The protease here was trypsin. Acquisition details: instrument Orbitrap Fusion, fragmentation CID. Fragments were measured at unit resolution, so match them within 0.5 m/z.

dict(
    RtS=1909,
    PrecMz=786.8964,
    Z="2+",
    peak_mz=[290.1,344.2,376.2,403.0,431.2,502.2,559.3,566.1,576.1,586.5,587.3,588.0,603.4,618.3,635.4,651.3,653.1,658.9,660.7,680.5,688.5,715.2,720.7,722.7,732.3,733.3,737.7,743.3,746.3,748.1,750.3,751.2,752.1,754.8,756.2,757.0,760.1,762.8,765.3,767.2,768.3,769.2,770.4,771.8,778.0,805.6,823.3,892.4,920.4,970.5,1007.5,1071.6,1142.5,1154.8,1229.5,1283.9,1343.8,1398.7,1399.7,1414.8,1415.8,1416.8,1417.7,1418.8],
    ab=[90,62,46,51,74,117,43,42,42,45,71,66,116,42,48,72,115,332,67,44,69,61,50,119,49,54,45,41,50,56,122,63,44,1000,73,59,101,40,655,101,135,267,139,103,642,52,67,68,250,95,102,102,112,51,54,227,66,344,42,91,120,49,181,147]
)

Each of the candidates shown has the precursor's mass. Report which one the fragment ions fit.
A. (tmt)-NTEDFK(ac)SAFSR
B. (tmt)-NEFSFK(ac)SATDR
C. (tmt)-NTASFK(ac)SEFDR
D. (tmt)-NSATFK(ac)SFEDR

Choose D, (tmt)-NSATFK(ac)SFEDR. Matching the b and y ions to the spectrum gives 4 for A, 5 for B, 13 for C and 18 for D.

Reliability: 0.99
Fragment ions: parent-H2O^2 778.0, b10 1398.7, b6 920.4, b5 750.3, b3 502.2, b4 603.4, y5 653.1, y9 1142.5, y8 1071.6, b7 1007.5, y7 970.5, y2 290.1, b2 431.2, y6 823.3, b5 13C 751.2, b1 344.2, y10 1229.5, b5-NH3 733.3, b5-H2O 732.3, y5-H2O 635.4, b4-NH3 586.5, b10 13C 1399.7, y4 566.1